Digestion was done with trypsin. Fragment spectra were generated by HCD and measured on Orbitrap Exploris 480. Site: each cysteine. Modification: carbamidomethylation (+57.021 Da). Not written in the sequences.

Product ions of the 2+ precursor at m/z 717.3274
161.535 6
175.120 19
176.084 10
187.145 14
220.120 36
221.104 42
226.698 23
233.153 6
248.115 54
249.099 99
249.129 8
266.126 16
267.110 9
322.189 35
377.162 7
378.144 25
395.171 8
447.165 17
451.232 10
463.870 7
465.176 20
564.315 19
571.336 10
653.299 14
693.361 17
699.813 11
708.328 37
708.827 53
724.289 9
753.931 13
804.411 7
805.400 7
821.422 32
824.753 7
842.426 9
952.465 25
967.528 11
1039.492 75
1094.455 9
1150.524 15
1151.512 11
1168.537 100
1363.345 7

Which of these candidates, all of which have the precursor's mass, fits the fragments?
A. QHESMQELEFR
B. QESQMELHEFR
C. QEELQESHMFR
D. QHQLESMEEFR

A
A count of matched b and y ions gives 12 for A, 4 for B, 3 for C and 6 for D.

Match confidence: confident
Assigned peaks: 175.120 (y1), 248.115 (b2-18), 249.099 (b2-17), 266.126 (b2), 267.110 (internal HE), 322.189 (y2), 377.162 (b3-18), 378.144 (b3-17), 395.171 (b3), 451.232 (y3), 465.176 (b4-17), 564.315 (y4), 653.299 (y10^2+), 693.361 (y5), 708.328 (parent-18^2+), 708.827 (parent-18^2+ iso1), 821.422 (y6), 952.465 (y7), 1039.492 (y8), 1094.455 (b9-18), 1150.524 (y9-18), 1151.512 (y9-17), 1168.537 (y9)